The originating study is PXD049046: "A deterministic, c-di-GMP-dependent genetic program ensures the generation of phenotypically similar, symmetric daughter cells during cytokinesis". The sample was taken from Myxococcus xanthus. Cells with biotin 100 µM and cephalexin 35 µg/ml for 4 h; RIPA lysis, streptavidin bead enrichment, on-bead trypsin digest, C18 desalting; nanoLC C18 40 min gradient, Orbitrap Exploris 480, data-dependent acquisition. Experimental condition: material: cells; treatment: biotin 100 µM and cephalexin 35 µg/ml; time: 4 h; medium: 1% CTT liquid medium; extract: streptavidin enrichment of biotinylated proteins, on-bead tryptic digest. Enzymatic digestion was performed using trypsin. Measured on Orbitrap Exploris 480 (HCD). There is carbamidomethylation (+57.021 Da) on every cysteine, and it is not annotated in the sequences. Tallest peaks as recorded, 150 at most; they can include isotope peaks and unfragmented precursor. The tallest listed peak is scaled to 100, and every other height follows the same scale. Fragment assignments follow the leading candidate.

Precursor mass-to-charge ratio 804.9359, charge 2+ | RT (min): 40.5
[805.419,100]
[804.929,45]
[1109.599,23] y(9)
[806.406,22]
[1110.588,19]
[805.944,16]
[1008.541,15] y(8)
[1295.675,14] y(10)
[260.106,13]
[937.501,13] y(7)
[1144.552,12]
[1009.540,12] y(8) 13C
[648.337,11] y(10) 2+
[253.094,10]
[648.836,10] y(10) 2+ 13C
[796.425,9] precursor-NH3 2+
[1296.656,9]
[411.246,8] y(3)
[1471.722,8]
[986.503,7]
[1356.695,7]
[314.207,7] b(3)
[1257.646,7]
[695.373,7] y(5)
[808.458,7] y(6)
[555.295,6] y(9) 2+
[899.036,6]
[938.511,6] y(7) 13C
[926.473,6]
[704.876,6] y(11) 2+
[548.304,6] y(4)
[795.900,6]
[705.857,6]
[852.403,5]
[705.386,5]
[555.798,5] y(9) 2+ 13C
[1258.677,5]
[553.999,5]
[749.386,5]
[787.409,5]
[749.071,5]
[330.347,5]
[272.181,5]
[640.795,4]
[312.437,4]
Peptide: SLLWTAELFHHVR (99%)
Elemental formula: C76H113N21O18 | Theoretical neutral mass: 1607.8572 Da | Precursor mass error: +0.0 ppm | Bond coverage: 9 of 12 | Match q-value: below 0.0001 | Observed mass: 1607.857 Da